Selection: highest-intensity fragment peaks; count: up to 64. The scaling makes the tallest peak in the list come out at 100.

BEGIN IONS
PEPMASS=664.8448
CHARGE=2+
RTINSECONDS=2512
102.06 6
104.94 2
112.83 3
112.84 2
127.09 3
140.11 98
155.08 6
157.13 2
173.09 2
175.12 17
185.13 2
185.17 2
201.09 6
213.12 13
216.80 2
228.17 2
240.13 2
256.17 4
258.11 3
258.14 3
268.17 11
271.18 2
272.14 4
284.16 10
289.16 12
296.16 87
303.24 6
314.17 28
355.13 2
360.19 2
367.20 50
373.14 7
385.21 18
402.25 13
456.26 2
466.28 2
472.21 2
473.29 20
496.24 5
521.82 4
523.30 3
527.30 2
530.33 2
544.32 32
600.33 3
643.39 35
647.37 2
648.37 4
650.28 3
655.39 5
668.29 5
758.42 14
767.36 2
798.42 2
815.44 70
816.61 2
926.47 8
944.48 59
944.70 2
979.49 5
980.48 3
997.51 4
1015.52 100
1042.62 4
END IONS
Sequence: EK(+56.03)AEGDVAALNR - fairly high
Modified residues: propionylation on K2
Calculated monoisotopic mass: 1327.6732 Da
Precursor mass error: +1.4 ppm
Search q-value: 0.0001
From protein: Tropomyosin alpha-4 chain (TPM4, P67936)
Residues: 43-54
Organism: Homo sapiens
Measured neutral mass: 1327.675 Da
Order not fixed by the main ion series: none
Fragment matches:
m/z 102.06: a1
m/z 157.13: int AL-CO
m/z 173.09: int AE-CO
m/z 175.12: y1
m/z 185.13: int AL
m/z 201.09: int AE
m/z 228.17: int K(+56.03)A-CO
m/z 256.17: int K(+56.03)A
m/z 258.11: int AEG
m/z 272.14: y2-NH3
m/z 289.16: y2
m/z 296.16: b2-H2O
m/z 314.17: b2
m/z 367.20: b3-H2O
m/z 373.14: int AEGD
m/z 385.21: b3
m/z 402.25: y3
m/z 456.26: y4-NH3
m/z 473.29: y4
m/z 496.24: b4-H2O
m/z 527.30: y5-NH3
m/z 544.32: y5
m/z 600.33: y11^2+
m/z 643.39: y6
m/z 668.29: b6-H2O
m/z 758.42: y7
m/z 767.36: b7-H2O
m/z 798.42: y8-NH3
m/z 815.44: y8
m/z 926.47: y9-H2O
m/z 944.48: y9
m/z 997.51: y10-H2O
m/z 1015.52: y10

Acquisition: The sample was prepared from Homo sapiens. Conditions of this sample: strain: U2OS; material: cells (histone gel bands from total extract). Peptides were generated by digestion with trypsin. Acquisition details: instrument Q Exactive HF, fragmentation HCD.